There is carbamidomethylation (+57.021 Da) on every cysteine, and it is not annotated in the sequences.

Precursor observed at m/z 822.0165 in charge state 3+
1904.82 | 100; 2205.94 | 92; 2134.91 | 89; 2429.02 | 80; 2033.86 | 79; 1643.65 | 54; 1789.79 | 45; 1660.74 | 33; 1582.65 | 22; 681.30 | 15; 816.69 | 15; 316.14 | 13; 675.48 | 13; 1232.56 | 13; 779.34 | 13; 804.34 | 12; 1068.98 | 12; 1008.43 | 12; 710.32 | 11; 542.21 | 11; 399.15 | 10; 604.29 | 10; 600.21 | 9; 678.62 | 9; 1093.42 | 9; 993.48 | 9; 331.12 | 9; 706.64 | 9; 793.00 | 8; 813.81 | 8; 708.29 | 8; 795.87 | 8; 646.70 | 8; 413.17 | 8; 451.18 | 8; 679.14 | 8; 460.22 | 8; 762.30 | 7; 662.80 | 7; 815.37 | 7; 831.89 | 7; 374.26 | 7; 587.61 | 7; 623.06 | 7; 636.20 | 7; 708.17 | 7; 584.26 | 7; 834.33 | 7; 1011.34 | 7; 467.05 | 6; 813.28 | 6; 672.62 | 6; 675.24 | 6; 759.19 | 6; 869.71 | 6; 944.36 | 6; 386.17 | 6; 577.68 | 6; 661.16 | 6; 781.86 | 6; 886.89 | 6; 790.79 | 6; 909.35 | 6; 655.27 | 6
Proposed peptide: EEATEDEAEVEEEDEDKDKPK, fairly high
Modified residues: none
Theoretical neutral mass: 2463.0296 Da
Precursor error: -0.8 ppm
Explained peaks:
1904.82 | 100 (y16); 2205.94 | 92 (y19); 2134.91 | 89 (y18); 2429.02 | 80 (?); 2033.86 | 79 (y17); 1643.65 | 54 (?); 1789.79 | 45 (y15); 1660.74 | 33 (y14); 1582.65 | 22 (?); 681.30 | 15 (y11^2); 816.69 | 15 (?); 316.14 | 13 (?); 675.48 | 13 (?); 1232.56 | 13 (y10); 779.34 | 13 (?); 804.34 | 12 (?); 1068.98 | 12 (?); 1008.43 | 12 (y17-H2O^2); 710.32 | 11 (?); 542.21 | 11 (b5-H2O); 399.15 | 10 (?); 604.29 | 10 (?); 600.21 | 9 (?); 678.62 | 9 (?); 1093.42 | 9 (?); 993.48 | 9 (?); 331.12 | 9 (?); 706.64 | 9 (?); 793.00 | 8 (?); 813.81 | 8 (?); 708.29 | 8 (?); 795.87 | 8 (?); 646.70 | 8 (?); 413.17 | 8 (b4-H2O); 451.18 | 8 (?); 679.14 | 8 (?); 460.22 | 8 (?); 762.30 | 7 (?); 662.80 | 7 (?); 815.37 | 7 (?); 831.89 | 7 (?); 374.26 | 7 (?); 587.61 | 7 (?); 623.06 | 7 (?); 636.20 | 7 (?); 708.17 | 7 (?); 584.26 | 7 (?); 834.33 | 7 (?); 1011.34 | 7 (?); 467.05 | 6 (?); 813.28 | 6 (?); 672.62 | 6 (?); 675.24 | 6 (b6); 759.19 | 6 (?); 869.71 | 6 (?); 944.36 | 6 (?); 386.17 | 6 (?); 577.68 | 6 (?); 661.16 | 6 (?); 781.86 | 6 (?); 886.89 | 6 (y15-NH3^2); 790.79 | 6 (?); 909.35 | 6 (?); 655.27 | 6 (?)

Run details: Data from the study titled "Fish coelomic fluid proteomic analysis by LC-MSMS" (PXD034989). Protease for the digest: trypsin. Run on timsTOF Pro.